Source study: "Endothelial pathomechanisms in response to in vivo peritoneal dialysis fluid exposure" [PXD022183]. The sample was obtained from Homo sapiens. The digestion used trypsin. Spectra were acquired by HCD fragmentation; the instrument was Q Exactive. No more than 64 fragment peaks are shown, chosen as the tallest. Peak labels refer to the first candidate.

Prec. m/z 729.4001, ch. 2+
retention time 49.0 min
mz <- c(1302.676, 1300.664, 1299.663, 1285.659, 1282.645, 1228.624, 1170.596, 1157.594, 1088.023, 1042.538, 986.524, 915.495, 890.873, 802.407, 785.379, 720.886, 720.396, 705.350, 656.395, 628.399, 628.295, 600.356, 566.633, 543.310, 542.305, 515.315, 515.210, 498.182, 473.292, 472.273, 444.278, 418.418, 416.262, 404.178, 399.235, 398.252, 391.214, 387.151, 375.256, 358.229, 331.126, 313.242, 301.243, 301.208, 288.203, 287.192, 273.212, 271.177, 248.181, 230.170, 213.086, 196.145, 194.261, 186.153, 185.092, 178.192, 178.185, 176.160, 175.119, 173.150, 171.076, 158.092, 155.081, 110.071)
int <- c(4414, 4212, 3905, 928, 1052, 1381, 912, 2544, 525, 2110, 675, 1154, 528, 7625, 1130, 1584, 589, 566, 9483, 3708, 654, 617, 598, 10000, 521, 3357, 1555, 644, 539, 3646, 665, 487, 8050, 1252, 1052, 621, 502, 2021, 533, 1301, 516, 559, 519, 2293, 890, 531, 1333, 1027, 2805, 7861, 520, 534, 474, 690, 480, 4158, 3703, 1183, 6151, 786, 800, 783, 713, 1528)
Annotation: y1 = 175.12, y2 = 288.20, y3 = 416.26, y6 = 705.35, y7 = 802.41, y8 = 915.50, y9 = 986.52, y11 = 1157.59, b1 = 301.21, b2 = 358.23, b3 = 472.27, b4 = 543.31, b5 = 656.40, b9 = 1042.54, b10 = 1170.60, y1-NH3 = 158.09, y2-NH3 = 271.18, y3-H2O = 398.25, y3-NH3 = 399.24, y7-NH3 = 785.38, a1 = 273.21, a3 = 444.28, a4 = 515.32, a5 = 628.40, p-H2O 2+ = 720.40, p-NH3 2+ = 720.89, internal-PS = 185.09, internal-SDQ = 331.13, internal-PSSD = 387.15, internal-PSSDQ = 515.21, internal-PSSDQI = 628.30, whole tag = 230.17
Peptide call: [+229.1629]-AGNAIPSSDQIR 99%
Mods: a TMT 6/10/11-plex tag on the N-terminus
Formula: C58[13C]4H105N18[15N]O21
Calculated mass: 1456.7837 Da
Protein match: Protein ERGIC-53 (LMAN1, P49257)
Protein's organism: Homo sapiens
Measured neutral mass: 1456.786 Da